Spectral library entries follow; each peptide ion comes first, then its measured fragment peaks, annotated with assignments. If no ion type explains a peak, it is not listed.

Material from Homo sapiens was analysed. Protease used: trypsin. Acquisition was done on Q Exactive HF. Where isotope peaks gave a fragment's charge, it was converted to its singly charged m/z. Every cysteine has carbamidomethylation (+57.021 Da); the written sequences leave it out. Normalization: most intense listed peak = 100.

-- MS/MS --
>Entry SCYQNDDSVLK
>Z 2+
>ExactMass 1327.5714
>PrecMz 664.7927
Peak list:
1081.515=100 y9
918.452=38 y8
901.424=32 y8-NH3
900.440=7 y8-H2O
790.393=70 y7
773.365=7 y7-NH3
676.351=12 y6
561.323=10 y5
446.297=18 y4
411.133=9 b3
292.128=14 internal YQ
260.197=24 y2
248.070=95 b2
220.075=25 a2
147.113=36 y1
136.076=71 imm. Y
130.086=12 y1-NH3
129.102=14 y1-H2O
Reliability: secure, 99%